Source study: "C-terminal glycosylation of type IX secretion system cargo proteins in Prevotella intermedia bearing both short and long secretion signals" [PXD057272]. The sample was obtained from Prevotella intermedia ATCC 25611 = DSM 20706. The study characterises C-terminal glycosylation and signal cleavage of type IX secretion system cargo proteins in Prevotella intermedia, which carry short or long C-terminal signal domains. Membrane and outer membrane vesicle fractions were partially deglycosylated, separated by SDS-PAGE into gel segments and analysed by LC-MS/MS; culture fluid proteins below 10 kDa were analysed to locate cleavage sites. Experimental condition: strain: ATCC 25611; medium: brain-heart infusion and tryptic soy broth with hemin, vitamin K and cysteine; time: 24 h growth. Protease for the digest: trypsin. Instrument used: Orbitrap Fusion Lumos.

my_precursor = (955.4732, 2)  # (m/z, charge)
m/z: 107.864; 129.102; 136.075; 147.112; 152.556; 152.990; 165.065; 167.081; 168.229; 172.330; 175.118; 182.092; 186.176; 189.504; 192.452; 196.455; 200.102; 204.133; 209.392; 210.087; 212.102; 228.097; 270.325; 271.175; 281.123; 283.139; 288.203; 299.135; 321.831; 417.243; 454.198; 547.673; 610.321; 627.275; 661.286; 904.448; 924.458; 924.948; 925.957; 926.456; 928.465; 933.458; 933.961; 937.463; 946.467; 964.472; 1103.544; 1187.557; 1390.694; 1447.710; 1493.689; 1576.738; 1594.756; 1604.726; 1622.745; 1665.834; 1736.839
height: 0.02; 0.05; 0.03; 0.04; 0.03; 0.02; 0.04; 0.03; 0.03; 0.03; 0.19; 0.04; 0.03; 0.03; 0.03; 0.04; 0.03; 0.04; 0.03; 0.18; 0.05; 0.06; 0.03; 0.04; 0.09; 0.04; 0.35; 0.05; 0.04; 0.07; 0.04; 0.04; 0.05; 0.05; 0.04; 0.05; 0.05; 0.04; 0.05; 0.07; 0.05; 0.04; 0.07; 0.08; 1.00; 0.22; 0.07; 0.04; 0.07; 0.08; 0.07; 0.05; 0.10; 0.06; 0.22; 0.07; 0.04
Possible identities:
* [Acetyl]-NAAFGSTVRPYSAEELR (prob. 0.40)
* none of these (prob. 0.60)
Measured neutral mass: 1908.932 Da
Identified fragments: y1 = 175.12 | y2 = 288.20 | y3 = 417.24 | y8 = 964.47 | y10^2+ = 610.32 | b2 = 228.10 | b3 = 299.14 | b9 = 946.47 | b14 = 1493.69 | b15 = 1622.75 | y2-NH3 = 271.18 | y9-NH3 = 1103.54 | y12-NH3 = 1390.69 | y13-NH3 = 1447.71 | y15-NH3 = 1665.83 | y16-NH3 = 1736.84 | b2-H2O = 210.09 | b3-H2O = 281.12 | b9-H2O = 928.47 | b15-H2O = 1604.73 | a2 = 200.10 | imm. Y = 136.08